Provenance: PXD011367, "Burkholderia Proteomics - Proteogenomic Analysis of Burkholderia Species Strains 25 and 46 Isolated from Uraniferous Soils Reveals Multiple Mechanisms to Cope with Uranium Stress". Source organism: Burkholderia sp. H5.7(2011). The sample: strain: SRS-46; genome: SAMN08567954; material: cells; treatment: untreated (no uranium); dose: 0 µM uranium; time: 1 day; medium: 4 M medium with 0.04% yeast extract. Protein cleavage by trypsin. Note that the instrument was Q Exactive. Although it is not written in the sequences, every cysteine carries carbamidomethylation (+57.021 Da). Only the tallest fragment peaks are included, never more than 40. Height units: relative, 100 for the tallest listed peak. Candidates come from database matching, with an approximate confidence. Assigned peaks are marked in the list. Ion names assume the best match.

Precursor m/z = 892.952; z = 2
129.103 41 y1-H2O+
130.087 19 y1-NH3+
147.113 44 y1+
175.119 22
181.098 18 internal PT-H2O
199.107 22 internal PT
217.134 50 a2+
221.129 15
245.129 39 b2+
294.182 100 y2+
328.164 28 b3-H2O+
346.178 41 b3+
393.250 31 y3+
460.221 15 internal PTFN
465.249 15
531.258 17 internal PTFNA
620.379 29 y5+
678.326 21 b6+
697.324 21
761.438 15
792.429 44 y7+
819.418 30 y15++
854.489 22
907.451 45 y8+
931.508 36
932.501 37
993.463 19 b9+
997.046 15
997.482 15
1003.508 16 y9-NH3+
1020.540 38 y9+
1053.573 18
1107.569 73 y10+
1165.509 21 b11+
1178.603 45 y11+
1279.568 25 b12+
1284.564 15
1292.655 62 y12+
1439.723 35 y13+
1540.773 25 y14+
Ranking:
1. FPTFNASLDGDNLVFK: very high
Share of listed intensity explained: 80%
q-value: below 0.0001
Precursor neutral mass: 1783.889 Da